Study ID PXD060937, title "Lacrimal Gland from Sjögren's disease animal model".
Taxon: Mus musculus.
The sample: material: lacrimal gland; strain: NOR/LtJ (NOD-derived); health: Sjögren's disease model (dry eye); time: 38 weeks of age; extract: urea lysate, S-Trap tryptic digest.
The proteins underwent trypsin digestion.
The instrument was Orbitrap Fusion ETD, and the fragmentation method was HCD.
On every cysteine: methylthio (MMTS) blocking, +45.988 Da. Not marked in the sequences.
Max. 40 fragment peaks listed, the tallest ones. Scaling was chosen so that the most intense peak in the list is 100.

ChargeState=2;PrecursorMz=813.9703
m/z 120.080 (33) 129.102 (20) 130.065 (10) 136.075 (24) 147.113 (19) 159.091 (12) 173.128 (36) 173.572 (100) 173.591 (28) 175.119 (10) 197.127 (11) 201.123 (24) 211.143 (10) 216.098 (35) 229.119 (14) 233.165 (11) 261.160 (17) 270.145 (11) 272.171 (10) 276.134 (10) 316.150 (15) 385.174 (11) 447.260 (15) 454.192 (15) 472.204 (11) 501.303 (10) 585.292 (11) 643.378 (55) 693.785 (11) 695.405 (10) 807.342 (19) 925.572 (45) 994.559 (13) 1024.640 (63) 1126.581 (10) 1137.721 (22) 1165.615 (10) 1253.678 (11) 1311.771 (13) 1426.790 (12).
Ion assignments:
129.102 y1-H2O
147.113 y1
173.128 a2
201.123 b2
316.150 b3
385.174 b4-H2O
472.204 b5-H2O
501.303 y5
585.292 b6-H2O
925.572 y9
1024.640 y10
1137.721 y11
Possible peptides: {"SIDSSIVLPLTLGSPK": "90%"}
Calculated mass: 1625.9240 Da; Error: +1.3 ppm; Matched intensity: 35%; Bond coverage: 7 of 15; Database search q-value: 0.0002; Neutral mass: 1625.926 Da; Order not fixed by the main ion series: S1-I2, L8-T11, L12-P15